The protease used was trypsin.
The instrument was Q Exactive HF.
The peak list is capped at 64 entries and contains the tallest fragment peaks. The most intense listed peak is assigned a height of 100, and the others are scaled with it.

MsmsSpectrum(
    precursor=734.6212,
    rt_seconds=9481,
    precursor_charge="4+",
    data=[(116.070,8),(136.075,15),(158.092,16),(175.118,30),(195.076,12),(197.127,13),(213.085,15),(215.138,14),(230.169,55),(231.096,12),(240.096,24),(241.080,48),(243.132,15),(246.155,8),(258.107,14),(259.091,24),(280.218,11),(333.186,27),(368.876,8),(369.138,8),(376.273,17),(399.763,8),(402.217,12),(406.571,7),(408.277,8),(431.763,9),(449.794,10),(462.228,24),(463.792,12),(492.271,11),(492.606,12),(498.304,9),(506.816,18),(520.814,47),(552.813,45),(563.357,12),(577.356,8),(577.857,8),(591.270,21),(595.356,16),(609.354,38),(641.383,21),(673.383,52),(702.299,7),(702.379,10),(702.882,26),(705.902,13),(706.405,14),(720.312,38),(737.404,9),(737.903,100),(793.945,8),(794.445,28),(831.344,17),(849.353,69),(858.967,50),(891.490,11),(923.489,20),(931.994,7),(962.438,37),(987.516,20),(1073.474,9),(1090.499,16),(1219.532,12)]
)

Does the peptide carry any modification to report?
Modified: yes (a TMT 6/10/11-plex tag on the N-terminus, a TMT 6/10/11-plex tag on K1 and oxidation on M2).

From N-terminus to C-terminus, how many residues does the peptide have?
The peptide is 20 residues long.

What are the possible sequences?
(tmt)-K(tmt)M(ox)QQNIQELEEQLEEEESAR [99%]

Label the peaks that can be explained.
* 175.118 = y1
* 246.155 = y2
* 333.186 = y3
* 462.228 = y4
* 591.270 = y5
* 720.312 = y6
* 849.353 = y7
* 962.438 = y8
* 1090.499 = y9
* 1219.532 = y10
* 431.763 = b3^2+
* 552.813 = b5^2+
* 609.354 = b6^2+
* 673.383 = b7^2+
* 737.903 = b8^2+
* 794.445 = b9^2+
* 858.967 = b10^2+
* 923.489 = b11^2+
* 987.516 = b12^2+
* 158.092 = y1-NH3
* 702.299 = y6-H2O
* 831.344 = y7-H2O
* 1073.474 = y9-NH3
* 215.138 = internal EL-CO
* 231.096 = internal EE-CO
* 240.096 = internal QE-H2O
* 241.080 = internal EE-H2O
* 243.132 = internal EL
* 258.107 = internal QE
* 259.091 = internal EE
* 230.169 = whole tag

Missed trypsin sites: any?
1, after K1.

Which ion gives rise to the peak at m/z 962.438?
The ion y8 gives the peak at m/z 962.438; it corresponds to the last 8 residues (LEEEESAR), charge 1+.

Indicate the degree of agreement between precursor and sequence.
Computed m/z 734.6234, giving -3.0 ppm error.